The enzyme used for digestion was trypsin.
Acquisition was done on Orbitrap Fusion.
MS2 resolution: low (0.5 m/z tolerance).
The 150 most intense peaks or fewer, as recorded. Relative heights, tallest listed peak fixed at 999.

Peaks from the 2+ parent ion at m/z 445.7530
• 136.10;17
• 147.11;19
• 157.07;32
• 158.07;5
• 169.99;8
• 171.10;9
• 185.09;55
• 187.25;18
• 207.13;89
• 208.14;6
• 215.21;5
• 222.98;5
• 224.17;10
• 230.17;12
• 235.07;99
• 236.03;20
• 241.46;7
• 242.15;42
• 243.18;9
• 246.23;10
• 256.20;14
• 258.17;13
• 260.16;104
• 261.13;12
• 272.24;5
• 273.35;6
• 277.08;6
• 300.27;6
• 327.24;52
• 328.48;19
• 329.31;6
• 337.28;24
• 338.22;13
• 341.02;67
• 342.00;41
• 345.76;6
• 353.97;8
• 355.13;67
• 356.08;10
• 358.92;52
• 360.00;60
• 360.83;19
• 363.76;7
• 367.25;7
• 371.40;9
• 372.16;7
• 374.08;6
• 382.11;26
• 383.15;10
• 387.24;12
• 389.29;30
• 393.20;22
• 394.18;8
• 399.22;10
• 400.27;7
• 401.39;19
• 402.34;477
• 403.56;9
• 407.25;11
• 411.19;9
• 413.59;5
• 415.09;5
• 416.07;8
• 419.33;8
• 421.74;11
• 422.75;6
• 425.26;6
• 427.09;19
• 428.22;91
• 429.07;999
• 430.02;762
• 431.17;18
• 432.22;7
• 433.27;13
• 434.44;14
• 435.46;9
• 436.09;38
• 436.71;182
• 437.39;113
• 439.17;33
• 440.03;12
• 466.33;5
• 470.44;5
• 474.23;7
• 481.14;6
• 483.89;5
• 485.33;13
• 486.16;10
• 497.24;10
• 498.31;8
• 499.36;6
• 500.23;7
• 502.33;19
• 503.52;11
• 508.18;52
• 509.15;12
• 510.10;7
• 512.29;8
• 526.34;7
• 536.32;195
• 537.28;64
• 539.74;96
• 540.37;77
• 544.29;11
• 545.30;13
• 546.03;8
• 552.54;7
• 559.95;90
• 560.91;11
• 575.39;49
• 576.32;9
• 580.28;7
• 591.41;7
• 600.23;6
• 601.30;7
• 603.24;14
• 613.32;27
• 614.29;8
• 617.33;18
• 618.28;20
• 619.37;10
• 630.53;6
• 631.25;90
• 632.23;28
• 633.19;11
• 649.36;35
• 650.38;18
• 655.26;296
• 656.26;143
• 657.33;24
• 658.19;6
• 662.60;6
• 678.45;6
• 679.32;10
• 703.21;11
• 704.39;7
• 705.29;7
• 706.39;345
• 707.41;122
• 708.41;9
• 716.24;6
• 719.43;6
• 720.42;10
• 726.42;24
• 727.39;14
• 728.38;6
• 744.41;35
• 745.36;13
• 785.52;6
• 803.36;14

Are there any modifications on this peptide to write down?
No, none to report.

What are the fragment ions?
260.16 = y(2); 389.29 = y(3); 536.32 = y(4); 649.36 = y(5); 706.39 = y(6); 402.34 = y(7)^2; 185.09 = b(2); 355.13 = b(4); 631.25 = b(6); 744.41 = b(7); 337.28 = b(4)-H2O; 613.32 = b(6)-H2O; 726.42 = b(7)-H2O; 157.07 = a(2); 327.24 = a(4); 436.71 = prec-H2O^2; 356.08 = b(4) iso1; 537.28 = y(4) iso1; 614.29 = b(6)-H2O iso1; 632.23 = b(6) iso1; 650.38 = y(5) iso1; 707.41 = y(6) iso1; 727.39 = b(7)-H2O iso1; 745.36 = b(7) iso1

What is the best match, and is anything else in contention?
SPGLFELK (prob. 99%)

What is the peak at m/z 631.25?
The peak at m/z 631.25 is assigned to b(6), which represents the first 6 residues (SPGLFE), charge 1+.

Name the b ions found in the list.
b2, b4, b6 and b7.

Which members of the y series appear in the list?
y2, y3, y4, y5, y6 and y7.

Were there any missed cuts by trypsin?
The peptide contains none.